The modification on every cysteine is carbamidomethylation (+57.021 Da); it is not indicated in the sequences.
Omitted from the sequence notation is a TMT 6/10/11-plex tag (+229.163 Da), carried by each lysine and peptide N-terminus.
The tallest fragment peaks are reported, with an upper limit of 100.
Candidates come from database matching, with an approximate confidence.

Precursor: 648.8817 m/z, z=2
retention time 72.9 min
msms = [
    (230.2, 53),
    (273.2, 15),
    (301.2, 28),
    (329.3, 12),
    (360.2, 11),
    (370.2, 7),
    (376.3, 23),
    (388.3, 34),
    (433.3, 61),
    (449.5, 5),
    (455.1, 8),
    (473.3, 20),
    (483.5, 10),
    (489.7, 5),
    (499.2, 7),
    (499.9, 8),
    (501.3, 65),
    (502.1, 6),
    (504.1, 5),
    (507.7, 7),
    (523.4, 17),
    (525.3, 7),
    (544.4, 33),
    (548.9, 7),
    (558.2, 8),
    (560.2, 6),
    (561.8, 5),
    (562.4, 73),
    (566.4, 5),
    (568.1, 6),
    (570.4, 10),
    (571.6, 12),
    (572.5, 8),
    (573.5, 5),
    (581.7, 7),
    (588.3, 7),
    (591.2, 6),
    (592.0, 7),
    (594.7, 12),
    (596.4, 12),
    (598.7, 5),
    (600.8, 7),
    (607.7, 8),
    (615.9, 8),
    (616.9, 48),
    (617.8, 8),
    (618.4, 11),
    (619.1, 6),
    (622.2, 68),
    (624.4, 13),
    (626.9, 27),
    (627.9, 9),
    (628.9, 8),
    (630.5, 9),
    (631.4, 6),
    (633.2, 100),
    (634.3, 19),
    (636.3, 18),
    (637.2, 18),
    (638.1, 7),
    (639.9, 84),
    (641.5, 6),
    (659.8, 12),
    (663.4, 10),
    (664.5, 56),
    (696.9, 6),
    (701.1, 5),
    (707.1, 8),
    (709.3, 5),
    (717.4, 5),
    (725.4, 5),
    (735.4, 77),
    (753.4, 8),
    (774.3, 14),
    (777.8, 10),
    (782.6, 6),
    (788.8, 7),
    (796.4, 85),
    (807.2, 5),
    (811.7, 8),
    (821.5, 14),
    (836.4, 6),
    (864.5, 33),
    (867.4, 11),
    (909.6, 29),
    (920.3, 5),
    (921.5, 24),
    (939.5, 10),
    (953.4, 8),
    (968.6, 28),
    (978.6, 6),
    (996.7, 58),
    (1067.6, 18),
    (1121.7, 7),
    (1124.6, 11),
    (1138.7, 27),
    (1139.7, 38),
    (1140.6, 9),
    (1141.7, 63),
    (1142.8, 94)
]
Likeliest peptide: ASLYAQ(deam)GK (99%)
Modified residues: deamidation on Q6
Molecular formula: C53[13C]8H99N11[15N]2O17
Monoisotopic mass: 1295.7491 Da
Mass error: -0.2 ppm
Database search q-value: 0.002
Protein match: Ribosomal protein L36A (PAPYR_417, A0ABQ8UYG6)
Protein's organism: Paratrimastix pyriformis
Precursor neutral mass: 1295.749 Da
Order not fixed by the main ion series: none
Annotation: y1 at 376.3; y2 at 433.3; y3 at 562.4; y4 at 633.2; y5 at 796.4; y6 at 909.6; y7 at 996.7; b1 at 301.2; b2 at 388.3; b3 at 501.3; b4 at 664.5; b5 at 735.4; b6 at 864.5; b7 at 921.5; y3-18 at 544.4; y7-18 at 978.6; b2-18 at 370.2; b5-18 at 717.4; a1 at 273.2; a2 at 360.2; a3 at 473.3; precursor-18^2 at 639.9; b3 M+1 at 502.1; y4 M+1 at 634.3

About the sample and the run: Sampled organism(s): Paratrimastix pyriformis. Proteins were subjected to digestion with trypsin. Precursors were fragmented using CID; instrument: Orbitrap Fusion. MS2 resolution: low (0.5 m/z tolerance).